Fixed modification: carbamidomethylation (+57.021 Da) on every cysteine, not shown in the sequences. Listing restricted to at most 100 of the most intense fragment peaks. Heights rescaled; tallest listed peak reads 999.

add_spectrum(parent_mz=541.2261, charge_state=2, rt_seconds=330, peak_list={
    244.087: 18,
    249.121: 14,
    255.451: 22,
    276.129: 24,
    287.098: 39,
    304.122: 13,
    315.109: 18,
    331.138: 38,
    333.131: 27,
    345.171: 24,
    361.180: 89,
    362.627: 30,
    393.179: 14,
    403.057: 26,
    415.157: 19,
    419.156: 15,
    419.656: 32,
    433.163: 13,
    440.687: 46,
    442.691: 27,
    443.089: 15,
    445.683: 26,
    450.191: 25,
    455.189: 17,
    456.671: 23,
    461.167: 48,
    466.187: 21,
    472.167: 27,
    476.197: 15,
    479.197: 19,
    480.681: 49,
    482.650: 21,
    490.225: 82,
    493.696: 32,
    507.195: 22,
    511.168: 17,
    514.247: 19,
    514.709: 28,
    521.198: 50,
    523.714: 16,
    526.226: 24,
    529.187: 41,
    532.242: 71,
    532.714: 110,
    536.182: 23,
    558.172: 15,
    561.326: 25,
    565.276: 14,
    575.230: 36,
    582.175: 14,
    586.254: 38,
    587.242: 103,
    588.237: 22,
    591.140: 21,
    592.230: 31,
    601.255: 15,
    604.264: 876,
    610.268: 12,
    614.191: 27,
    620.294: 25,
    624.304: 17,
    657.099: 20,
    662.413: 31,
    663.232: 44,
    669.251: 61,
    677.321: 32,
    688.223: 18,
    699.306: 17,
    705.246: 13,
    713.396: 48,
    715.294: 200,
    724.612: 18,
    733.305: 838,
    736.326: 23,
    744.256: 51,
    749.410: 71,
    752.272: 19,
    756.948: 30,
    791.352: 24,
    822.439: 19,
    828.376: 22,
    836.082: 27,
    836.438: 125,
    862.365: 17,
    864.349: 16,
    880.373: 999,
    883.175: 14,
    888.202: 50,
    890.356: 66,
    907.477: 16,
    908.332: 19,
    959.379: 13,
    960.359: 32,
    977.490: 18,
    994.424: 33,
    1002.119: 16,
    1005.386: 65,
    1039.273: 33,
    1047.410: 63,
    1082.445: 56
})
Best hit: SNFENEGER, probability 0.99
Modifications: none; Elemental formula: C43H64N14O19; Theoretical neutral mass: 1080.4472 Da; Precursor error: -8.8 ppm; Matched intensity: 60%; Backbone bonds with an ion: 6 of 8; From protein: Importin-95 (PDIGIT_LOCUS9614, A0A9W4UHX7)
Peak assignments:
mz,ion
331.138,b3-H2O
361.180,y3
440.687,y7(2+)
461.167,b4-NH3
490.225,y4
532.714,precursor-NH3(2+)
586.254,y5-H2O
587.242,y5-NH3
592.230,b5
604.264,y5
715.294,y6-H2O
733.305,y6
862.365,y7-H2O
880.373,y7
994.424,y8

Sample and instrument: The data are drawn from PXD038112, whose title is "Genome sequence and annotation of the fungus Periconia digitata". This one is from Periconia digitata. The proteins were cleaved with trypsin. Mass spectrometer: timsTOF Pro.